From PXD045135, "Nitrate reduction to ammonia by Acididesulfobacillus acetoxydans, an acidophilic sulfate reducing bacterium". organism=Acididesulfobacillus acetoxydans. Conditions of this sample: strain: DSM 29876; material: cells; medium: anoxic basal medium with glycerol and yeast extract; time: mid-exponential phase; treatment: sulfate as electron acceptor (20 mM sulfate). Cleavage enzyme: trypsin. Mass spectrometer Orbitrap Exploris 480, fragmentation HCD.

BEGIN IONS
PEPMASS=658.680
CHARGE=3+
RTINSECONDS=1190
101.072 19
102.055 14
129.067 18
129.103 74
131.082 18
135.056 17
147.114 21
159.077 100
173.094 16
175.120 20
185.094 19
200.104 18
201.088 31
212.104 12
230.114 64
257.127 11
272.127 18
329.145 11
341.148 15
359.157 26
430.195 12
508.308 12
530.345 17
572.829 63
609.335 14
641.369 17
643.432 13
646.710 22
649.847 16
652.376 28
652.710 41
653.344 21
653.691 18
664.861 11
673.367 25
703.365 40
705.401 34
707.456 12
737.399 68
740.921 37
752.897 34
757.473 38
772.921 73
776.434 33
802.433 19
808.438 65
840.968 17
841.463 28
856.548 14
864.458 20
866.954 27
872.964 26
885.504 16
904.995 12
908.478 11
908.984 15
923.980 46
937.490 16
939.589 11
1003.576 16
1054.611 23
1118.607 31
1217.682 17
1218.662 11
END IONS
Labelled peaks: y1+ +K 147.114, y4+ +NRL 530.345, y5+ +L 643.432, y6+ +N 757.473, y7+ +V 856.548, y8+ +M[Oxidation] 1003.576, y9+ +D 1118.607, y10+ +V 1217.682, y10++ 609.335, y11++ +Q 673.367, y13++ +GA 737.399, y14++ +A 772.921, y15++ +A 808.438, y16++ +E 872.964, y17++ +A 908.478, b2+ +TG 159.077, b3+ +A 230.114, b4+ +E 359.157, b5+ +A 430.195, y1-H2O+ 129.103, y9-CH4SO+ 1054.611, y11-CH4SO++ 641.369, y11-NH3++ 664.861, y13-CH4SO++ 705.401, y14-CH4SO++ 740.921, y15-CH4SO++ 776.434, y16-NH3++ 864.458, b3-H2O+ 212.104, b4-H2O+ 341.148, a2+ 131.082, internal GA 129.067, internal AE-CO 173.094, internal AQ 200.104, internal AE 201.088, internal GAQ 257.127, internal AEA 272.127, internal GAEA 329.145, imm Q 101.072, imm E 102.055, y17++ isotope 908.984
Candidates, best first:
- TGAEAAGAQVDM[Oxidation]VNLNRLK (99%)
Elemental formula: C81H140N26O29S; Theoretical neutral mass: 1973.0000 Da; Explained intensity: 66%; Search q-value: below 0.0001; Measured neutral mass: 1973.018 Da; Stretches of unproven order: T1-G2, G7-A8, N16-L18